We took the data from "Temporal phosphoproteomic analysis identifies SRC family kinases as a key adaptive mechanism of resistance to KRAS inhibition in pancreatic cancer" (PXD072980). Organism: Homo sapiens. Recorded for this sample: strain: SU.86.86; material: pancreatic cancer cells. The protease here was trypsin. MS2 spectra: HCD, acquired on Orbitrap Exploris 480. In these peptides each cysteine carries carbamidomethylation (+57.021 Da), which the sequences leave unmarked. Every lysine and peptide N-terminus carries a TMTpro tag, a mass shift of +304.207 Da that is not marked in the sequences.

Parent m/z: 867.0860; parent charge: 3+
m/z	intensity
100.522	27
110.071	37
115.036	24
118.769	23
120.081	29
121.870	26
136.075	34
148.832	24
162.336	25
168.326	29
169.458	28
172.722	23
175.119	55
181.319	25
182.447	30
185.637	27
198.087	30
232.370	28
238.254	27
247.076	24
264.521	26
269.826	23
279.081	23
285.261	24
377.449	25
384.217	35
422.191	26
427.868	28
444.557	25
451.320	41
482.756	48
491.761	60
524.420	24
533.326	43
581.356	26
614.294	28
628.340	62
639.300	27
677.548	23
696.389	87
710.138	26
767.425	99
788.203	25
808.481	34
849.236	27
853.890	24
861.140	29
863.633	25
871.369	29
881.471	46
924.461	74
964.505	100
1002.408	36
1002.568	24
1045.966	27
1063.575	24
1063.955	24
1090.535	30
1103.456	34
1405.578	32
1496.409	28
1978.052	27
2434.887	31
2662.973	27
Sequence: DLYANTVLSGGTTMY(ph)PGIADR
Chance of being right: 99%
Modifications: phosphorylation on Y15; Molecular formula: C104[13C]7H177N26[15N]2O39PS; Monoisotopic mass: 2598.2362 Da; Backbone bonds with an ion: 10 of 20; Measured neutral mass: 2598.236 Da; Order not shown by the fragments: D1-L2, T6-L8, S9-T12, P16-D20
Matched peaks:
100.522	27	?
110.071	37	?
115.036	24	?
118.769	23	?
120.081	29	?
121.870	26	?
136.075	34	Y immonium
148.832	24	?
162.336	25	?
168.326	29	?
169.458	28	?
172.722	23	?
175.119	55	y1
181.319	25	?
182.447	30	?
185.637	27	?
198.087	30	?
232.370	28	?
238.254	27	?
247.076	24	?
264.521	26	?
269.826	23	?
279.081	23	?
285.261	24	?
377.449	25	?
384.217	35	?
422.191	26	?
427.868	28	?
444.557	25	?
451.320	41	?
482.756	48	?
491.761	60	?
524.420	24	?
533.326	43	b2
581.356	26	?
614.294	28	?
628.340	62	y6
639.300	27	?
677.548	23	?
696.389	87	b3
710.138	26	?
767.425	99	b4
788.203	25	?
808.481	34	?
849.236	27	?
853.890	24	?
861.140	29	?
863.633	25	?
871.369	29	y7
881.471	46	b5
924.461	74	?
964.505	100	b6-H2O
1002.408	36	y8
1002.568	24	?
1045.966	27	?
1063.575	24	b7-H2O
1063.955	24	?
1090.535	30	?
1103.456	34	y9
1405.578	32	y13
1496.409	28	?
1978.052	27	?
2434.887	31	?
2662.973	27	?